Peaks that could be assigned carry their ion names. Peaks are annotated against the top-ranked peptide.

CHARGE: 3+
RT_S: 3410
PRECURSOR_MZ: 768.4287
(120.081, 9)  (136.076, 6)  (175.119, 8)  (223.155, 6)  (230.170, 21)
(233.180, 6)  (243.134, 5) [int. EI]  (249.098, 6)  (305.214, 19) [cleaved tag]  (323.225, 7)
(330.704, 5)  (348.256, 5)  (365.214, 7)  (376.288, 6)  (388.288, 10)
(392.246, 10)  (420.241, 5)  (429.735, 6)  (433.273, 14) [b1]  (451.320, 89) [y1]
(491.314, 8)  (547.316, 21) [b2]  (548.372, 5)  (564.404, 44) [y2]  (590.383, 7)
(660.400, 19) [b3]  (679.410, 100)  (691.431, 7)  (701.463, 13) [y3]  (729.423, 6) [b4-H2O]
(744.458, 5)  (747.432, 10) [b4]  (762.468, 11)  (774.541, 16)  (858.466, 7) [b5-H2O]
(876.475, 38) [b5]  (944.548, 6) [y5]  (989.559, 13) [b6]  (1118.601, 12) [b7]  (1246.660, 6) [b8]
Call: [+304.2071]-QNLSEIEQLNEHLK[+304.2071], probability 90%
Modifications: a TMTpro tag on the N-terminus and a TMTpro tag on K14
Chemical formula: C88[13C]14H169N23[15N]4O32
Calculated monoisotopic mass: 2302.2778 Da
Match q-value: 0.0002
Measured neutral mass: 2302.264 Da
Order not shown by the fragments: N10-E11

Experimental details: Organism(s): Rattus norvegicus. Sample conditions: material: whole brain. Protease for the digest: trypsin. MS2 spectra: HCD, acquired on Orbitrap Fusion.